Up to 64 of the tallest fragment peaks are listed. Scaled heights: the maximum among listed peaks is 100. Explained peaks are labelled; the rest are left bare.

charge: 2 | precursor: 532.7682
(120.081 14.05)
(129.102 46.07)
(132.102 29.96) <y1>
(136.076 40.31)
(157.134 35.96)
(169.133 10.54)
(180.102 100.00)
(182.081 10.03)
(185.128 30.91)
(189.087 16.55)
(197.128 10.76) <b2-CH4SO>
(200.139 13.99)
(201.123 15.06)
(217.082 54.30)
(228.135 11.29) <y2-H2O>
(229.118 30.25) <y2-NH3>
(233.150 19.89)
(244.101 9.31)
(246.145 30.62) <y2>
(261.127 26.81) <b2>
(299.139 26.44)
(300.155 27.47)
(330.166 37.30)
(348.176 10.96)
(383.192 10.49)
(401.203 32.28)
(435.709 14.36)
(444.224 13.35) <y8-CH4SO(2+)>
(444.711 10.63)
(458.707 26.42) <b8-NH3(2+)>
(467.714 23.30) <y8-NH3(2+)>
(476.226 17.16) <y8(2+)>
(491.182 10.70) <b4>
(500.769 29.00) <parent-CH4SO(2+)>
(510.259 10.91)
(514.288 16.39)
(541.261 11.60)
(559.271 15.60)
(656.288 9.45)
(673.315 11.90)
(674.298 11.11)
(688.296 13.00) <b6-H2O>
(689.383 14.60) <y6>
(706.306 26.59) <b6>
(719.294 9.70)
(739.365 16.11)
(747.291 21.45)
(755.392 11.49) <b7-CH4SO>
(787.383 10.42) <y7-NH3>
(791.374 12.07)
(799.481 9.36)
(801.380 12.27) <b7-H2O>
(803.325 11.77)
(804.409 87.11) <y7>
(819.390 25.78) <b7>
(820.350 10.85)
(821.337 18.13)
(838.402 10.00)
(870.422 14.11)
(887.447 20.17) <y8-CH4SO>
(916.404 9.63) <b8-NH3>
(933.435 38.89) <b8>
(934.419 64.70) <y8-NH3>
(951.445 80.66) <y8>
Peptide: IM(+15.99)DDKSLNI
Confidence: confident, 99%
Elemental formula: C44H77N11O17S; Bond coverage: 7 of 8; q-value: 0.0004; Source protein: Ras GTPase-activating-like protein IQGAP1 (IQGAP1, P46940); Position in protein: 1079-1087; Species: Homo sapiens; Measured neutral mass: 1063.522 Da

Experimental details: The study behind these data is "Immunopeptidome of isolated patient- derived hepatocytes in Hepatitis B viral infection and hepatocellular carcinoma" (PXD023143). The sample derives from Homo sapiens. Sample details: extract: HLA-I bound peptides (immunoprecipitation). The analysis was done without digesting the sample with a protease. Data were collected with HCD fragmentation on Orbitrap Fusion Lumos.